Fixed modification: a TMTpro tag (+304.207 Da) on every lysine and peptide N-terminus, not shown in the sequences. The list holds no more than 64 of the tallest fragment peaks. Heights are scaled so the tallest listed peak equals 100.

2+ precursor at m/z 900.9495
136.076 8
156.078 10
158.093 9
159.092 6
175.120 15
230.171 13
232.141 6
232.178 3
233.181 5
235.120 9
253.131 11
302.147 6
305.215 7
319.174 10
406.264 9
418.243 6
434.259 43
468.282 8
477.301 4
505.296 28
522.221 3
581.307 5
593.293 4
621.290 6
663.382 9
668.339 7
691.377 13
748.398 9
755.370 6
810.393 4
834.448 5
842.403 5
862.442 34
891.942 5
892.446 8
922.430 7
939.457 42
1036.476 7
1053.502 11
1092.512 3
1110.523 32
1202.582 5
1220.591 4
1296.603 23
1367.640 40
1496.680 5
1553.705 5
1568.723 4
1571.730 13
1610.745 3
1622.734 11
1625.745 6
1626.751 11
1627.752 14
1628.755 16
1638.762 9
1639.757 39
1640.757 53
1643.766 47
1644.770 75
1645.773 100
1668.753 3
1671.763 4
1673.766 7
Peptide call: EAWGNPSSSYVSGR [almost certain]
Mods: only the fixed ones
Theoretical neutral mass: 1799.8763 Da
Mass error: +4.5 ppm
Backbone bonds with an ion: 13 of 13
From protein: Selenocysteine lyase (Scly, Q9JLI6)
Residues: 44-57
Protein's organism: Mus musculus
Order not fixed by the main ion series: none
Fragment ions: b1 434.26; y9 939.46; y13 1367.64; b5 862.44; y11 1110.52; b2 505.30; y12 1296.60; y1 175.12; b3 691.38; y10 1053.50; y3 319.17; b4 748.40; y1-NH3 158.09; a3 663.38; a1 406.26; Imm-Y 136.08; precursor-H2O^2+i 892.45; y9-NH3 922.43; y10-NH3 1036.48; intact tag 305.22; y6 668.34; Imm-W 159.09; y2 232.14; y4 418.24; y7 755.37; internal PSSSYV 621.29; y3-NH3 302.15; precursor-H2O^2 891.94; y5 581.31; b9-H2O 1202.58; a5 834.45; y8 842.40; b9 1220.59; a2 477.30; internal PSSSY 522.22; y11-H2O 1092.51

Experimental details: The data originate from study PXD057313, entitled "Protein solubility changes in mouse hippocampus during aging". Material from Mus musculus was analysed. The study examines how protein solubility changes in the mouse hippocampus during aging, profiling soluble and insoluble protein fractions. Samples from different ages and fractions were labelled with 18-plex TMT, pooled, and fractionated by basic pH reverse phase chromatography, so each run holds all conditions. The enzyme used for digestion was trypsin. For these measurements the instrument was Orbitrap Exploris 480 and fragmentation was done by HCD.